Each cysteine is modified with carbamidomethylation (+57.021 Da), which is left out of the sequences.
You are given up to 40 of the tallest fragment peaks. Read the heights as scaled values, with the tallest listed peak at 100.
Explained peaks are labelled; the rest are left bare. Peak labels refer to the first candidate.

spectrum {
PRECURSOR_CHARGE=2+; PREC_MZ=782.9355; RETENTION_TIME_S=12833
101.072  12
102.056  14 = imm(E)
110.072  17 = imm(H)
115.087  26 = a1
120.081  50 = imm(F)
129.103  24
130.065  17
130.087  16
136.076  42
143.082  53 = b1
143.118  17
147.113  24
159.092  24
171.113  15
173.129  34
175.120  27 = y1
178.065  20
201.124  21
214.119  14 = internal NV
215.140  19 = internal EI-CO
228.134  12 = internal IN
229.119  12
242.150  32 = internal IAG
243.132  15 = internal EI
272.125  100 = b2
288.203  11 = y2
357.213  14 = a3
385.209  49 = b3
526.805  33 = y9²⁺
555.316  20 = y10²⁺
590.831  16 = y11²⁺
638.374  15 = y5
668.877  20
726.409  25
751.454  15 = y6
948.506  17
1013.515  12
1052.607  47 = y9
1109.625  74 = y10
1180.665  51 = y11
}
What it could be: {"(carb)-VEIAGPGFINVHLR": "very strong, 99%"}
Modified residues: carbamylation on the N-terminus; Theoretical neutral mass: 1563.8522 Da; Error: +2.7 ppm; Share of listed intensity explained: 67%; Backbone bonds with an ion: 9 of 13; Protein's organism: Homo sapiens

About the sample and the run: The sample material stems from Homo sapiens. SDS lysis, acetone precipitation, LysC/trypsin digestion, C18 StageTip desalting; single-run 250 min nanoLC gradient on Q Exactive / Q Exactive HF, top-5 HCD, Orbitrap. The sample: material: cell line; strain: IGROV1. Proteins were proteolysed with trypsin. The peptide ions were fragmented by HCD.